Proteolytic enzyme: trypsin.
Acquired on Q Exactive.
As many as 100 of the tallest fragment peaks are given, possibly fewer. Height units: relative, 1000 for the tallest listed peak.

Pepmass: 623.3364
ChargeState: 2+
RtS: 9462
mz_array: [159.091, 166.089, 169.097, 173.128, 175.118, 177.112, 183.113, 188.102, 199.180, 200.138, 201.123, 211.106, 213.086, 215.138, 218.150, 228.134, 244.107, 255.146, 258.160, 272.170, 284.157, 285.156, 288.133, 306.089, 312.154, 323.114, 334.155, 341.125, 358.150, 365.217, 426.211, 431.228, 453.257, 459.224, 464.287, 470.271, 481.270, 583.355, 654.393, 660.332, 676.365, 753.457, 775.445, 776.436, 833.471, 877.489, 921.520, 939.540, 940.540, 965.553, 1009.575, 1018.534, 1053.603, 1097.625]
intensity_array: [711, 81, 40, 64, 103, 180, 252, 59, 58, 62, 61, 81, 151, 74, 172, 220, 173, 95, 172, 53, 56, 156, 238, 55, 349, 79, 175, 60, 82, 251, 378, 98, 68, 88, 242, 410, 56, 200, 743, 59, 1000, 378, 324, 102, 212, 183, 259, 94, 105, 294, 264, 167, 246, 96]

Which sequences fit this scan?
LNGWVPDVFAK (prob. 99%)

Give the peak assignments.
159.091 Imm-W, 200.138 a2+, 201.123 y2-NH3+, 211.106 b2-NH3+, 218.150 y2+, 228.134 b2+, 285.156 b3+, 312.154 internal-VPD, 358.150 internal-NGW, 365.217 y3+, 459.224 internal-PDVF, 464.287 y4+, 676.365 y6+, 1018.534 y9+

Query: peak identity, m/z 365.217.
Identity of m/z 365.217: y3+ - the last 3 residues (FAK), charge 1+.

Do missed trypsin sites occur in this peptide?
No, none.